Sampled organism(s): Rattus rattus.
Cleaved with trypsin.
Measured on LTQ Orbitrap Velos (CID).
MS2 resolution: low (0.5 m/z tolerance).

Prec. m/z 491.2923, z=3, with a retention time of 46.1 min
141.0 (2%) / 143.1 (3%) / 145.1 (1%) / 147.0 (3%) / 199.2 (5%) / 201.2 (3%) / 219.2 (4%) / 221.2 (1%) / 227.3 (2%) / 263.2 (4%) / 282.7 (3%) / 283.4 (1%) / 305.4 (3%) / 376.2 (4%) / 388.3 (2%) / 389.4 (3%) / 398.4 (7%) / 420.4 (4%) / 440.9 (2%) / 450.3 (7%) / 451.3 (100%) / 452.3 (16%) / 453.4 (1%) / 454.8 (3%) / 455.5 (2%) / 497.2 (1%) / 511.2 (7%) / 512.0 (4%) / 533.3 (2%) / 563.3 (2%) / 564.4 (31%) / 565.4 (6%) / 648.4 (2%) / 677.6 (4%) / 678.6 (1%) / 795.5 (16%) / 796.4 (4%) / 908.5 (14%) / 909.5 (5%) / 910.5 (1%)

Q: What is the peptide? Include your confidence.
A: (itraq8)-DLDM(ox)LIK(itraq8) - 0.99

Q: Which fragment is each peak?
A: b_4-H2O²⁺ (389.4), b_4²⁺ (398.4), b_1 (420.4), y_1 (451.3), y_1 M+1 (452.3), b_5²⁺ (454.8), b_2 (533.3), y_2 (564.4), y_2 M+1 (565.4), b_3 (648.4), y_3 (677.6), y_3 M+1 (678.6), b_4 (795.5), b_4 M+1 (796.4), b_5 (908.5), b_5 M+1 (909.5)

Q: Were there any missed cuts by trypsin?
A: None were missed.

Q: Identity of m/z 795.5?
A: m/z 795.5 is identified as b_4, representing the first 4 residues (DLDM), charge 1+.